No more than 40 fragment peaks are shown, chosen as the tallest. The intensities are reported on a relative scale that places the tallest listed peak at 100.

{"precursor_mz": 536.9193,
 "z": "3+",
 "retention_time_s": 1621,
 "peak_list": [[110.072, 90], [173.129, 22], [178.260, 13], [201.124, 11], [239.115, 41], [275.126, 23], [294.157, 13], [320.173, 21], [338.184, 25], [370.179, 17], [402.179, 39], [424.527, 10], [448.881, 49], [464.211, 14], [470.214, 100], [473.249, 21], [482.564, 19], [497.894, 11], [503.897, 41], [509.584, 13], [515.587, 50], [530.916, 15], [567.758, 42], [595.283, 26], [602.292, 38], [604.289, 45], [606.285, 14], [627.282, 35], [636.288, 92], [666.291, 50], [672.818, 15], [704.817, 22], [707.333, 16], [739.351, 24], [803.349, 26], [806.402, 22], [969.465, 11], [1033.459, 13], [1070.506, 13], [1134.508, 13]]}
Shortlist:
1. VTHHTMVHEQM(+15.99)SR	confident
PTMs: oxidation on M11
Explained intensity: 85%
Bond coverage: 8 of 12
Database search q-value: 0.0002
Protein match: Citrate synthase (gltA, Q2K8X4)
Position in protein: 108-120
Protein's organism: Rhizobium etli
Neutral mass: 1607.736 Da
Residues the ladder does not order: E9-R13
Fragment assignments: 110.072 = imm H; 173.129 = a2; 201.124 = b2; 239.115 = internal-TH; 275.126 = internal-HH; 320.173 = b3-H2O; 338.184 = b3; 370.179 = y6-CH4SO 2+; 402.179 = y6 2+; 424.527 = y10 3+; 470.214 = y11 3+; 473.249 = y4-CH4SO; 503.897 = y12 3+; 515.587 = precursor-CH4SO 3+; 530.916 = precursor-H2O 3+; 567.758 = y9 2+; 602.292 = y5-CH4SO; 604.289 = y10-CH4SO 2+; 627.282 = y10-H2O 2+; 636.288 = y10 2+; 666.291 = y5; 672.818 = y11-CH4SO 2+; 704.817 = y11 2+; 707.333 = b6; 739.351 = y6-CH4SO; 803.349 = y6; 806.402 = b7; 969.465 = y8-CH4SO; 1033.459 = y8; 1070.506 = y9-CH4SO; 1134.508 = y9

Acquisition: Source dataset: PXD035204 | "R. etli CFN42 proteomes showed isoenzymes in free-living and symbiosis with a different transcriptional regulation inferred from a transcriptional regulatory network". The material is from Rhizobium etli CFN 42. Comparative proteomics of Rhizobium etli CFN42 grown free-living for 6 h in ammonium-succinate minimal medium versus bacteroids isolated from Phaseolus vulgaris nodules at 18 days post-inoculation. Protein profiles were used to identify condition-specific isoenzymes and to infer transcriptional regulatory networks for each state. The sample: strain: CFN42; material: bacteroids from root nodules; setting: symbiosis with Phaseolus vulgaris; time: 18 days post-inoculation. The peptides come from proteins digested with trypsin. Mass spectrometer: LTQ. Fragmentation method: HCD.